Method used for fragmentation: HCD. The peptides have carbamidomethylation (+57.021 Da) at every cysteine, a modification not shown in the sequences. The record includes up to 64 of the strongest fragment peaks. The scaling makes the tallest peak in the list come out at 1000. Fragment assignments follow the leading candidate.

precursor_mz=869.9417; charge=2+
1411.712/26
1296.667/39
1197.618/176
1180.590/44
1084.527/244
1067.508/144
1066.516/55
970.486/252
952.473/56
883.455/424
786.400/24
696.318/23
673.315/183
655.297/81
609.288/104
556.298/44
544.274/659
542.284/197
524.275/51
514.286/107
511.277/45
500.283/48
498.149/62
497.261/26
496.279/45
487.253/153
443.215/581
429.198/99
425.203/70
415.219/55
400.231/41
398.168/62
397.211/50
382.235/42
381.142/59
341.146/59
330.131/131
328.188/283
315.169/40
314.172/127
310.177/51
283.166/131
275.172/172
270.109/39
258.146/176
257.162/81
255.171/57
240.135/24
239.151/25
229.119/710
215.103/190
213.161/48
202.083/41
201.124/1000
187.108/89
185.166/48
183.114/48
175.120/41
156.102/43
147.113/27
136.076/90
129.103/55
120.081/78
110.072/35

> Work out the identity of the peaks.
y1 147.11
y2 275.17
y4 487.25
y5 544.27
y6 673.32
y7 786.40
y8 883.46
y9 970.49
y10 1084.53
y11 1197.62
y13 1411.71
b2 229.12
b3 328.19
b4 443.22
b5 542.28
y1-H2O 129.10
y2-H2O 257.16
y2-NH3 258.15
y9-H2O 952.47
y10-H2O 1066.52
y10-NH3 1067.51
y11-NH3 1180.59
b3-H2O 310.18
b4-H2O 425.20
b5-H2O 524.28
a2 201.12
a4 415.22
a5 514.29
int(IV-CO) 185.17
int(VD-CO) 187.11
int(NS) 202.08
int(IV) 213.16
int(VD) 215.10
int(GPD) 270.11
int(VDV) 314.17
int(LNS) 315.17
int(PDQ) 341.15
int(PLEG) 397.21
int(GPDQ) 398.17
int(PLEGPD) 609.29

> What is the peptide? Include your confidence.
DIVDVLNSPLEGPDQK, probability 90%

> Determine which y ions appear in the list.
y1, y2, y4, y5, y6, y7, y8, y9, y10, y11 and y13.

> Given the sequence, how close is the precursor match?
The m/z should be 869.9465 in theory, so the error is -5.5 ppm.